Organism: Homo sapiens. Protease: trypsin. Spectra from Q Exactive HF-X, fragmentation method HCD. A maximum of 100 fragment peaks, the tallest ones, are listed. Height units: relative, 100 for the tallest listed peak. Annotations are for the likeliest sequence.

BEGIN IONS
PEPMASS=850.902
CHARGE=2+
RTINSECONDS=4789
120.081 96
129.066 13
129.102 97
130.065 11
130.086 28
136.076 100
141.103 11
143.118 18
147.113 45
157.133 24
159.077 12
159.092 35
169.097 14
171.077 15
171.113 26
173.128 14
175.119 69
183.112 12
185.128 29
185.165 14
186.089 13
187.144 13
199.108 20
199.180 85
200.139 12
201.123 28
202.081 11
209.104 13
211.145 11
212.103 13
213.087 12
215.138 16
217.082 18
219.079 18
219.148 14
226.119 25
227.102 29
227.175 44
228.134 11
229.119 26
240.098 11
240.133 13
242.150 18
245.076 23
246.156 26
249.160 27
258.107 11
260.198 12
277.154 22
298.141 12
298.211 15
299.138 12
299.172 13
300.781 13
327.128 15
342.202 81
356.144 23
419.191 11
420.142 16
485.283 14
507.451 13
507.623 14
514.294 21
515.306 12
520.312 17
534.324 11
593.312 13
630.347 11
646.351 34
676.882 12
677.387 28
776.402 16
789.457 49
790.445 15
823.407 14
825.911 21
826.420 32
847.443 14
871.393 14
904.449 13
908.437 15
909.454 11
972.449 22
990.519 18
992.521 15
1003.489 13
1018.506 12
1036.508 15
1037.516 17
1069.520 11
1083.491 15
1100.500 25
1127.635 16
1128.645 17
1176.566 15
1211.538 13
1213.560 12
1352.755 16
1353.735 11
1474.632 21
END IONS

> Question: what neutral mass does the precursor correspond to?
It comes to 1699.789 Da, via (m/z − 1.00728) × 2.

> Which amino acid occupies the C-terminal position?
That is lysine (K).

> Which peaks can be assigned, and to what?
{"y1-H2O": 129.102, "y1-NH3": 130.086, "imm. Y": 136.076, "y1": 147.113, "imm. W": 159.092, "a2": 199.180, "b2": 227.175, "y2": 260.198, "b3": 342.202, "y4": 593.312, "y6": 871.393, "y7": 972.449, "y8-CH4SO": 1036.508, "y8-CH4SO 13C": 1037.516, "y8": 1100.500, "y9-NH3": 1211.538, "y11": 1474.632}

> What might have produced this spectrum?
ILDMQQTYDM[+15.9949]WLK
Confidence: very high

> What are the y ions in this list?
y1, y2, y4, y6, y7, y8 and y11.